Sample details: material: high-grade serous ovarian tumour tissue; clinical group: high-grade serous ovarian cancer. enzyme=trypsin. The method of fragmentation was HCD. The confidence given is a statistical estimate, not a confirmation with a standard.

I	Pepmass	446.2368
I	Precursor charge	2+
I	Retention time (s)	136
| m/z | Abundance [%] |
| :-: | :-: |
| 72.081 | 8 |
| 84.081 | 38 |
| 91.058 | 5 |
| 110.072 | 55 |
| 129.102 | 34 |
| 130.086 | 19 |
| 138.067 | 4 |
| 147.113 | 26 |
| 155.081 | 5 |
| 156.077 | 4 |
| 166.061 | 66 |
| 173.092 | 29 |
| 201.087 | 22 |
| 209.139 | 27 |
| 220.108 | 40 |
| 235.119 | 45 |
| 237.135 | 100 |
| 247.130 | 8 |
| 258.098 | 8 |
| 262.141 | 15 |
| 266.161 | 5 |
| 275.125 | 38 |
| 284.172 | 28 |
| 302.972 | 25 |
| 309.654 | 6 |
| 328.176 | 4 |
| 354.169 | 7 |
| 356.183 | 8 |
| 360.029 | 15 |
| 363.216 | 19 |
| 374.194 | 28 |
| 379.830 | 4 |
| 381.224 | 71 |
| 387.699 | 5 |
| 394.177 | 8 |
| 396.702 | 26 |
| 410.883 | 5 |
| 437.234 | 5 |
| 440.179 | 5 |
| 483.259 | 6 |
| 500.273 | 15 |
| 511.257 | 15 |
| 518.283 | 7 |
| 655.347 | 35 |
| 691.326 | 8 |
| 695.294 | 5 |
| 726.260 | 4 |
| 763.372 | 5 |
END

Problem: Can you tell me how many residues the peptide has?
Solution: Peptide length = 7 residues.

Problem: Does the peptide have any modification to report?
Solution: No modifications to list.

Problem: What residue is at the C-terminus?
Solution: K, that is, lysine.

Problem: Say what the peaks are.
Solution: 147.113 is y1, 284.172 is y2, 381.224 is y3, 518.283 is y4, 655.347 is y5, 328.176 is y5²⁺, 396.702 is y6²⁺, 237.135 is b2, 374.194 is b3, 511.257 is b4, 129.102 is y1-H2O, 130.086 is y1-NH3, 266.161 is y2-H2O, 363.216 is y3-H2O, 500.273 is y4-H2O, 356.183 is b3-H2O, 209.139 is a2, 483.259 is a4, 437.234 is precursor-H2O²⁺, 235.119 is internal HP, 247.130 is internal HH-CO, 275.125 is internal HH, 72.081 is imm(V), 84.081 is imm(K-NH3), 110.072 is imm(H)

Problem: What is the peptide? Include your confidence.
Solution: VHHHPHK
Certainty: high, 99%

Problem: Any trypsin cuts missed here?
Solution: Zero.

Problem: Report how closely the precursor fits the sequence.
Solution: Using the theoretical m/z of 446.2385, one obtains an error of -3.7 ppm.